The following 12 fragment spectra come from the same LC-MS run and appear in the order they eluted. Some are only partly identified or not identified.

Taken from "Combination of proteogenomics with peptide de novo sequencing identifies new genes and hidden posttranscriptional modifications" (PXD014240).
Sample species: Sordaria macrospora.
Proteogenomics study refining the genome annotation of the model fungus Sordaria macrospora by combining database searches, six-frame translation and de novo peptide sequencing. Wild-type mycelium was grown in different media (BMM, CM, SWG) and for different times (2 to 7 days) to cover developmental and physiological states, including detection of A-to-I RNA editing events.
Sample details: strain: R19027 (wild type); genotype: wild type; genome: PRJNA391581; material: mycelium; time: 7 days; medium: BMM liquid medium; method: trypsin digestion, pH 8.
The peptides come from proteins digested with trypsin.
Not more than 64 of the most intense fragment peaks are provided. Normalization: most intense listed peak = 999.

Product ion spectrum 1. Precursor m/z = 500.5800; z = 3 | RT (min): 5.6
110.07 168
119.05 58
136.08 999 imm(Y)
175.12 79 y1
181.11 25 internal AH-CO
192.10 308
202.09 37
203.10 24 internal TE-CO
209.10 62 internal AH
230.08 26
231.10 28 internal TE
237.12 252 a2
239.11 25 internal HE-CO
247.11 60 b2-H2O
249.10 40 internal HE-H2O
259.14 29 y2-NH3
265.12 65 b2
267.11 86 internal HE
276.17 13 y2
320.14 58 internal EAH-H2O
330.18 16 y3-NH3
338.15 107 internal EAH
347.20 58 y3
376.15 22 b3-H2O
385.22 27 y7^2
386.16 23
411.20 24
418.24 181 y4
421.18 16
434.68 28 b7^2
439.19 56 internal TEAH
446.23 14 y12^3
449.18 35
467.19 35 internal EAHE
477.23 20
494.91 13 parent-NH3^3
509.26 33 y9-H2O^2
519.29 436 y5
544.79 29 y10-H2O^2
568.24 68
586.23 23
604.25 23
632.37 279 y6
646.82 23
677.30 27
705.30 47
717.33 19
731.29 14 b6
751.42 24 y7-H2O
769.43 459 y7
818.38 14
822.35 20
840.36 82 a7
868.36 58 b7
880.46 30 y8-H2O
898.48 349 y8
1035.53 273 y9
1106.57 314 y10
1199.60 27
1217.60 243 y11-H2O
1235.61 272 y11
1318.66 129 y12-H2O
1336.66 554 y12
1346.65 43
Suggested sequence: YTEAHEHLTAATR (confidence 99%)

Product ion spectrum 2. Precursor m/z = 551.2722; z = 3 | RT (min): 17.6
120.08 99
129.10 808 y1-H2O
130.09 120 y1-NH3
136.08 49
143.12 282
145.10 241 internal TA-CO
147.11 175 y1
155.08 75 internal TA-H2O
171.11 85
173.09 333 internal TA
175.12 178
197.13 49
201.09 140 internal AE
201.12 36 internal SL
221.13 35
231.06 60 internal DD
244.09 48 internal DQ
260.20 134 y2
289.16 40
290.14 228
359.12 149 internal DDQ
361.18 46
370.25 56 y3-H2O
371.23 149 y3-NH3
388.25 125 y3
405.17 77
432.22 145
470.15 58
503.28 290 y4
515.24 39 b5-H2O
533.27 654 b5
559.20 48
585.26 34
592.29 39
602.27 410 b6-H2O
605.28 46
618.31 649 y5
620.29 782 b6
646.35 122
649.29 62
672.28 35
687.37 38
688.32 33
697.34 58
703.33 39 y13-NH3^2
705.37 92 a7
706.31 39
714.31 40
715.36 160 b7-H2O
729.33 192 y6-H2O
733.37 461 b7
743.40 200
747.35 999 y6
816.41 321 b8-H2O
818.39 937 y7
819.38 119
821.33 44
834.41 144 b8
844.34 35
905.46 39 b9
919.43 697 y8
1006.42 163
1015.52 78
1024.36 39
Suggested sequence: KTTSDSLTAEDDQLK (confidence 99%)

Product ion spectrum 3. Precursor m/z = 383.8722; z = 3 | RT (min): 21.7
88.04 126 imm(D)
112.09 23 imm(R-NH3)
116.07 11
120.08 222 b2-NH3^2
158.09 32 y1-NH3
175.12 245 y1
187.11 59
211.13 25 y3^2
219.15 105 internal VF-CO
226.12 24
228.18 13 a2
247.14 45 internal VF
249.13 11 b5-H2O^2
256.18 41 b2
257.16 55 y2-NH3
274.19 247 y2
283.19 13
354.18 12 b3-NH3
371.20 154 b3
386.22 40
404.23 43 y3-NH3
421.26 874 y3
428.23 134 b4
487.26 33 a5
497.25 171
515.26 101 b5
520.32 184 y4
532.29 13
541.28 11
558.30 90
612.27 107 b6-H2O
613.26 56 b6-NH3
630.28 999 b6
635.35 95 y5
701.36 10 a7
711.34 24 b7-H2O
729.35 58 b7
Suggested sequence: RVDGSDVFVR (confidence 99%)

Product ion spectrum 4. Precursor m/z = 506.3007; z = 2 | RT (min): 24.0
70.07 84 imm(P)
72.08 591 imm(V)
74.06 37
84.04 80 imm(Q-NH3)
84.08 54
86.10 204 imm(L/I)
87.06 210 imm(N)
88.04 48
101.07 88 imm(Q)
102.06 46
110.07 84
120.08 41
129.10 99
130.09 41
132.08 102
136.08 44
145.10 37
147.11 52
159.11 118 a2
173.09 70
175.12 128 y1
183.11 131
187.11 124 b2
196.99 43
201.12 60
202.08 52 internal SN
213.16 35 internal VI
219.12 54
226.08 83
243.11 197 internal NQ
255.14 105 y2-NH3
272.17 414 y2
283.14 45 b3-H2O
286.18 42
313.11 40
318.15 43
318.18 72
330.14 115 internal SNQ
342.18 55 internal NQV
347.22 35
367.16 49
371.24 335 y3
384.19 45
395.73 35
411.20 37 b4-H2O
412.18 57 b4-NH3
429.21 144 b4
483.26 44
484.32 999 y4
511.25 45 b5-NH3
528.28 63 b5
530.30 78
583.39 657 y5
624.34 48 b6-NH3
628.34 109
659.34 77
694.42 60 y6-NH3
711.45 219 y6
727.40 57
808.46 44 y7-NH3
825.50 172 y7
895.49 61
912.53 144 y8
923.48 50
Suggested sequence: VSNQVIVPR (confidence 99%)

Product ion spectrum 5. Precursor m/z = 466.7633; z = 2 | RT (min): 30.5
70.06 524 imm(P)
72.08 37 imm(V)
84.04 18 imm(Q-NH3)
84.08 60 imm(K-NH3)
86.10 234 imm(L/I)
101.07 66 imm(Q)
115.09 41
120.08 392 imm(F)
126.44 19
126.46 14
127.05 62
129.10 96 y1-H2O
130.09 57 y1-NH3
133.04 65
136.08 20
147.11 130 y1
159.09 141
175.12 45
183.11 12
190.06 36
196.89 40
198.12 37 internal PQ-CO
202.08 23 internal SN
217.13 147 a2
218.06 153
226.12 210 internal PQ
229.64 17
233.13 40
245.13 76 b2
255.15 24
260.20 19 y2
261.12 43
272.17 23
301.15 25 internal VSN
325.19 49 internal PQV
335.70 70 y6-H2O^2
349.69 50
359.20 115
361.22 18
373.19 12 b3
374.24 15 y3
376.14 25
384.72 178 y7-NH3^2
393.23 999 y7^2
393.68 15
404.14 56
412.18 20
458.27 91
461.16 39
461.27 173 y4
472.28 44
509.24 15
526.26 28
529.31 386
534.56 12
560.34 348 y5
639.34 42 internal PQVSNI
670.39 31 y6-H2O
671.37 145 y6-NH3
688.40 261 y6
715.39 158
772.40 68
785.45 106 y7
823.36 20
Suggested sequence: FPQVSNIK (confidence 99%)

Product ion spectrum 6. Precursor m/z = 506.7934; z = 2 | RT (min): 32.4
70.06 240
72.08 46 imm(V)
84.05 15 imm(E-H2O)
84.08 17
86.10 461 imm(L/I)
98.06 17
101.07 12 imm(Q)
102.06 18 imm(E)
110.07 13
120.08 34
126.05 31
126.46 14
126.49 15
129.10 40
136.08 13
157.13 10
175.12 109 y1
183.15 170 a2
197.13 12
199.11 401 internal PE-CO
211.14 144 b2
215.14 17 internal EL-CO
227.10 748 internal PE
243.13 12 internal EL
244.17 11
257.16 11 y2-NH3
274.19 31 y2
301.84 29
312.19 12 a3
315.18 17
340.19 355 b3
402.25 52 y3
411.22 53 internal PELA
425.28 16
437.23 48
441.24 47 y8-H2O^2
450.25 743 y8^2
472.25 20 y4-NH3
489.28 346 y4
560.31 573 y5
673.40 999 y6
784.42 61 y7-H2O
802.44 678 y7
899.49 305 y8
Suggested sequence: IPELASQVR (confidence 99%)

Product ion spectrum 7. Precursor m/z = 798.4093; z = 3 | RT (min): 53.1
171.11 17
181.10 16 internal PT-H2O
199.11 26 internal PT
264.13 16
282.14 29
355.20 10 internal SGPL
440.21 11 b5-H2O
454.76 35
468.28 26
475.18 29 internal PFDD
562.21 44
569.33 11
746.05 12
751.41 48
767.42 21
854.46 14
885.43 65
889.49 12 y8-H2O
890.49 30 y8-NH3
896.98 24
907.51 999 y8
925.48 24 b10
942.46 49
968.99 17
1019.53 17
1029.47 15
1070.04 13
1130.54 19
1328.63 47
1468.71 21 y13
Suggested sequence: ASPTTSGPLISPFDDPPPRPTSR (confidence 60%)

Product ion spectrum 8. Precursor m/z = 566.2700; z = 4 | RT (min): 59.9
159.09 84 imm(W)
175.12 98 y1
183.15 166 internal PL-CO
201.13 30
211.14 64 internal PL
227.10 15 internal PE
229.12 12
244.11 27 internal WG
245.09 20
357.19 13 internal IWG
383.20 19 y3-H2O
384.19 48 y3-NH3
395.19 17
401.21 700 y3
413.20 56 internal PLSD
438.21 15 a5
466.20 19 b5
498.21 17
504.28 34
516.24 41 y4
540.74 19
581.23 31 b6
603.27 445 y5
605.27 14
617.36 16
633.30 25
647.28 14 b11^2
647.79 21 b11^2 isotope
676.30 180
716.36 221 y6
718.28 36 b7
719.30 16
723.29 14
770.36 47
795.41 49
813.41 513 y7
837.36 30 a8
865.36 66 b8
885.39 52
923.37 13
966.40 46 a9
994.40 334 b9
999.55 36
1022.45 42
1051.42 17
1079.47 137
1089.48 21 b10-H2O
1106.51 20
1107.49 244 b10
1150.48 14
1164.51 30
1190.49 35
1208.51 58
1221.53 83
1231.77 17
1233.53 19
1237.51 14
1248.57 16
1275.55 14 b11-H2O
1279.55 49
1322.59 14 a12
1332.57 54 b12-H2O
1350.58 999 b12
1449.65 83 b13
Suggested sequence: AAEGHDHFEIWGVPLSDPER (confidence 99%)

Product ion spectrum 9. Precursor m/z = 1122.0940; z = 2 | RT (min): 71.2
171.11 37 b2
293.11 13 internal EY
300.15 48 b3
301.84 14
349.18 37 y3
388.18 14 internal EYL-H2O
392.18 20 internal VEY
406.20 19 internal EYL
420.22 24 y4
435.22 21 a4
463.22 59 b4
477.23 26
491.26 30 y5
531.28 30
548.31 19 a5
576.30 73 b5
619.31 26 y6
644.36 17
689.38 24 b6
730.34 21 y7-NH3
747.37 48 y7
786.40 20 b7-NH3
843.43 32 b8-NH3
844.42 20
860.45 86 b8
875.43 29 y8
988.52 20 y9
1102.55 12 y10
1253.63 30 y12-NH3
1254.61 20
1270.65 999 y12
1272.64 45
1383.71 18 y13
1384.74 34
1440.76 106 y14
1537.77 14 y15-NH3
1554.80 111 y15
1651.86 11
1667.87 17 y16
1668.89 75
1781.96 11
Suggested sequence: AVEYLLNGIPANLQQQAASSR (confidence 99%)

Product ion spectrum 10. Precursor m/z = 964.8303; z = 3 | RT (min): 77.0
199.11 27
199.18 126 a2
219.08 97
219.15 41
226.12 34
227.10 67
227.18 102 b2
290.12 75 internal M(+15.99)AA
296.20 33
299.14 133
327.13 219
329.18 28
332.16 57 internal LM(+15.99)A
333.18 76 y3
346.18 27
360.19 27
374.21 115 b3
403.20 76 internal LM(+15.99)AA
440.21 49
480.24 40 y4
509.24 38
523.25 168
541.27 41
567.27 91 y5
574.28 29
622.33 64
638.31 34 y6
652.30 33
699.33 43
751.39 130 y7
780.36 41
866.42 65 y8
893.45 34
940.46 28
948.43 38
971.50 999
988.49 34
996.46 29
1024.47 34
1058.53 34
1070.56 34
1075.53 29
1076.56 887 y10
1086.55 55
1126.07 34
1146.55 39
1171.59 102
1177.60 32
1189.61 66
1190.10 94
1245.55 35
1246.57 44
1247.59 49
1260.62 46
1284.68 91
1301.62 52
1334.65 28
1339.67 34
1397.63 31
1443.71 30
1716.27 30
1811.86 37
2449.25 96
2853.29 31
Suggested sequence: LLM(+15.99)AAGASPALANDKNYVPLDLASFGEK (confidence 90%)

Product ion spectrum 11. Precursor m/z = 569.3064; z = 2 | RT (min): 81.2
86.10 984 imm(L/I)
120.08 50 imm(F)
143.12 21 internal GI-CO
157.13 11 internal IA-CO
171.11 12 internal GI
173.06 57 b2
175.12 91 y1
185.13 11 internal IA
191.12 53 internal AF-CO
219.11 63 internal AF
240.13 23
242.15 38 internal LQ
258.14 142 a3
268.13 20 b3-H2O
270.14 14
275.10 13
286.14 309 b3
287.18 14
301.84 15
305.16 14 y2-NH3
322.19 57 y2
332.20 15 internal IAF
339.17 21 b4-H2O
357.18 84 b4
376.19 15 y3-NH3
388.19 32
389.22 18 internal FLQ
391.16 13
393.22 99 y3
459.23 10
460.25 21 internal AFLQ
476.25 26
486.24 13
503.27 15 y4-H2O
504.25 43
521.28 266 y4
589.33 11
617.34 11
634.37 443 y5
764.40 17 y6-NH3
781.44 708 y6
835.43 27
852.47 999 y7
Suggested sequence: DGIAFLQAFR (confidence 99%)

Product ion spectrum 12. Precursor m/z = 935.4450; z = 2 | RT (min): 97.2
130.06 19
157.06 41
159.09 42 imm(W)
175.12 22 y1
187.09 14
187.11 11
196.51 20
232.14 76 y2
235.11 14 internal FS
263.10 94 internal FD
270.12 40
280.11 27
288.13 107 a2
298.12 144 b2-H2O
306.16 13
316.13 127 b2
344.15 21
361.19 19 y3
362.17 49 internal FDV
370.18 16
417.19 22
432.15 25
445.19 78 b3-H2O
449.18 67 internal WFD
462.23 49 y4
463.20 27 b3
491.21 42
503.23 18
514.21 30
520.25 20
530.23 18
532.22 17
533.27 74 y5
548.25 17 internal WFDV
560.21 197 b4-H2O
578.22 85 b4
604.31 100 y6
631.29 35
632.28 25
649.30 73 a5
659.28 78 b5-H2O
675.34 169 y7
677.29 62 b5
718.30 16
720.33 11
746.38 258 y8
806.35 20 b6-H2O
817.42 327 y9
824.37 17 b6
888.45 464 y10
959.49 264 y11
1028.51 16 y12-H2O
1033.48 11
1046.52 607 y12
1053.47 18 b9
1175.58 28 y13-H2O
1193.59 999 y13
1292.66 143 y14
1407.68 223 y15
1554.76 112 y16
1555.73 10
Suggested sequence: EWFDVFSAAAAAAATEGR (confidence 99%)